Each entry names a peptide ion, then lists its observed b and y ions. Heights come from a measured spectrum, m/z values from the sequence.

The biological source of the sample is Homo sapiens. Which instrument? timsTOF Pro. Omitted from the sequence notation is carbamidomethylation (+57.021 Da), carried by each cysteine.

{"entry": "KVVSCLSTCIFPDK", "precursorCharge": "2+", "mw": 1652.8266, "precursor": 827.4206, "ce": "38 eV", "peaks": [[327.2391,80,"b3"],[359.1925,55,"y3"],[506.2609,78,"y4"],[574.3018,43,"b5"],[619.3450,100,"y5"],[687.3858,19,"b6"],[774.4178,32,"b7"],[779.3756,32,"y6"],[880.4233,42,"y7"],[967.4553,74,"y8"],[1035.4962,16,"b9"],[1080.5394,42,"y9"],[1148.5802,52,"b10"],[1240.5701,33,"y10"],[1295.6487,71,"b11"],[1327.6021,14,"y11"],[1426.6705,45,"y12"]]}

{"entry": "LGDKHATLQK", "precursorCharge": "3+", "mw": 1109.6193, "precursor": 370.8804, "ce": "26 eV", "peaks": [[286.1397,29,"b3"],[349.2032,42,"y6²⁺"],[362.1928,51,"b7²⁺"],[388.2554,18,"y3"],[414.2347,32,"b4"],[489.3031,35,"y4"],[499.2749,41,"y9²⁺"],[551.2936,17,"b5"],[560.3402,100,"y5"],[622.3307,23,"b6"],[697.3992,17,"y6"],[723.3784,28,"b7"]]}

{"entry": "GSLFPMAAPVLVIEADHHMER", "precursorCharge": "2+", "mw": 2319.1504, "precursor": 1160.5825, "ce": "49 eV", "peaks": [[258.1448,75,"b3"],[304.1616,33,"y2"],[435.2020,39,"y3"],[572.2609,74,"y4"],[633.3065,100,"b6"],[704.3436,97,"b7"],[709.3198,44,"y5"],[775.3807,36,"b8"],[824.3468,16,"y6"],[872.4335,84,"b9"],[895.3839,16,"y7"],[1084.5859,92,"b11"],[1183.6544,39,"b12"],[1545.7842,75,"y13"]]}

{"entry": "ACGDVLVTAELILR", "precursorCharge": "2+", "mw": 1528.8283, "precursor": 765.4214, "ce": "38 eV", "peaks": [[232.0750,28,"b2"],[288.2030,29,"y2"],[289.0965,27,"b3"],[401.2871,27,"y3"],[404.1234,83,"b4"],[503.1919,28,"b5"],[514.3712,44,"y4"],[616.2759,21,"b6"],[643.4138,19,"y5"],[714.4509,42,"y6"],[715.3444,47,"b7"],[815.4985,100,"y7"],[816.3920,10,"b8"],[914.5670,71,"y8"],[1016.4717,21,"b10"],[1027.6510,33,"y9"],[1126.7195,19,"y10"],[1241.7463,9,"y11"],[1298.7678,18,"y12"],[1355.7239,4,"b13"]]}

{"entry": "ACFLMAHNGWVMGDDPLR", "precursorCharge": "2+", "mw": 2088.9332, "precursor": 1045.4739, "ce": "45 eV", "peaks": [[232.0750,87,"b2"],[379.1435,64,"b3"],[385.2558,84,"y3"],[492.2275,38,"b4"],[500.2827,82,"y4"],[672.3311,22,"y6"],[694.3051,91,"b6"],[803.3716,18,"y7"],[831.3640,100,"b7"],[945.4070,20,"b8"],[1088.5193,38,"y9"]]}

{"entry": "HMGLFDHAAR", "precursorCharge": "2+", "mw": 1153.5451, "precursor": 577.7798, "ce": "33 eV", "peaks": [[246.1561,27,"y2"],[269.1067,35,"b2"],[317.1932,39,"y3"],[326.1281,15,"b3"],[439.2122,41,"b4"],[454.2521,100,"y4"],[569.2791,55,"y5"],[586.2806,15,"b5"],[701.3076,13,"b6"],[716.3475,40,"y6"],[829.4315,6,"y7"],[886.4530,71,"y8"],[909.4036,14,"b8"],[980.4407,21,"b9"],[1017.4935,38,"y9"]]}

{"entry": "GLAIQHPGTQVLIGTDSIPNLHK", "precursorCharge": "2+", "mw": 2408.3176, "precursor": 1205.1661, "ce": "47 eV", "peaks": [[242.1499,43,"b3"],[284.1717,47,"y2"],[355.2340,9,"b4"],[397.2558,27,"y3"],[608.3515,31,"y5"],[620.3515,100,"b6"],[721.4355,9,"y6"],[808.4676,50,"y7"],[875.4734,20,"b9"],[1003.5320,24,"b10"],[1081.5636,23,"y10"],[1102.6003,43,"b11"],[1194.6477,8,"y11"],[1215.6844,25,"b12"],[1635.9065,8,"y15"]]}

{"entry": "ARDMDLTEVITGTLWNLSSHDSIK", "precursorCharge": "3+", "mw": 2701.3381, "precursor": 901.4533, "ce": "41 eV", "peaks": [[228.1455,36,"b2"],[260.1969,20,"y2"],[347.2289,35,"y3"],[462.2558,24,"y4"],[466.7108,46,"b8²⁺"],[516.2449,98,"b9²⁺"],[572.7870,42,"b10²⁺"],[589.2399,31,"b5"],[593.7962,100,"y10²⁺"],[599.3148,26,"y5"],[623.3108,26,"b11²⁺"],[650.3382,47,"y11²⁺"],[651.8215,31,"b12²⁺"],[686.3468,26,"y6"],[700.8621,49,"y12²⁺"],[702.3239,25,"b6"],[702.3454,37,"b13²⁺"],[729.3728,30,"y13²⁺"],[773.3788,67,"y7"],[779.8966,55,"y14²⁺"],[803.3716,14,"b7"],[836.4387,33,"y15²⁺"],[851.9271,22,"b15²⁺"],[885.9729,32,"y16²⁺"],[886.4629,24,"y8"],[908.9485,22,"b16²⁺"],[932.4142,43,"b8"],[950.4942,6,"y17²⁺"],[965.4906,34,"b17²⁺"],[1000.5058,44,"y9"],[1031.4827,40,"b9"],[1052.5226,24,"b19²⁺"],[1057.5601,31,"y19²⁺"],[1144.5667,6,"b10"],[1178.5656,26,"b21²⁺"],[1186.5851,50,"y10"],[1222.0815,12,"b22²⁺"],[1238.1072,6,"y22²⁺"],[1245.6144,20,"b11"],[1278.6235,12,"b23²⁺"],[1299.6692,22,"y11"],[1302.6359,6,"b12"],[1400.7168,34,"y12"],[1403.6835,11,"b13"],[1457.7383,14,"y13"],[1516.7676,22,"b14"],[1558.7860,6,"y14"],[1671.8701,8,"y15"]]}

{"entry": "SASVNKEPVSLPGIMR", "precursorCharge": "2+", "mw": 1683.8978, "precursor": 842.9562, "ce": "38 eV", "peaks": [[246.1084,50,"b3"],[306.1594,100,"y2"],[345.1768,61,"b4"],[419.2435,10,"y3"],[459.2198,11,"b5"],[573.3177,70,"y5"],[587.3148,56,"b6"],[686.4018,13,"y6"],[716.3574,83,"b7"],[773.4338,42,"y7"],[813.4101,22,"b8"],[912.4785,22,"b9"],[969.5550,97,"y9"],[1098.5975,41,"y10"],[1340.7355,25,"y12"]]}